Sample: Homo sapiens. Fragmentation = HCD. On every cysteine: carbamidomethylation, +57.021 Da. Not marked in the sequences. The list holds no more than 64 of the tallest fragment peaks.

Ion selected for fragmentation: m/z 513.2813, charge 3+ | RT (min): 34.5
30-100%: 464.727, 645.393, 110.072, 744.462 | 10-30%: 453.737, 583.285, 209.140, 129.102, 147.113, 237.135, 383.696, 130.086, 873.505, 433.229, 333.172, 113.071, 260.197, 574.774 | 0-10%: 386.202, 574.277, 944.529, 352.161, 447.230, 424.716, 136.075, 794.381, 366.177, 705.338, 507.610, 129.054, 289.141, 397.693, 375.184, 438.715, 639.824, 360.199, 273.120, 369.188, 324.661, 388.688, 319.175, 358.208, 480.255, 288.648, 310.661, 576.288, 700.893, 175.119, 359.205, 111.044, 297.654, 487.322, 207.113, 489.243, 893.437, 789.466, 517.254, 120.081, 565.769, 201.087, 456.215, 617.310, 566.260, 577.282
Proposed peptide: HVDKNAEVGTNLIK
P(correct): 0.99
Modifications: none
Formula: C66H112N20O22
Calculated mass: 1536.8260 Da
Explained intensity: 59%
Neutral mass: 1536.822 Da
Fragment annotation:
110.072 immonium H
129.102 y1-H2O
130.086 y1-NH3
147.113 y1
201.087 AE internal
209.140 a2
237.135 b2
260.197 y2
273.120 GTN internal
288.648 b5-H2O^2
289.141 b5-NH3^2
297.654 b5^2
324.661 b6-NH3^2
333.172 b6^2
352.161 b3
386.202 GTNL internal
388.688 b7-H2O^2
397.693 b7^2
438.715 b8-NH3^2
447.230 b8^2
480.255 b4
487.322 y4
507.610 parent-NH3^3
517.254 b10-H2O^2
574.277 b11-H2O^2
574.774 b11-NH3^2
576.288 b5-H2O
583.285 b11^2
639.824 b12^2
645.393 y6
700.893 y13^2
744.462 y7
794.381 b7
873.505 y8
893.437 b8
944.529 y9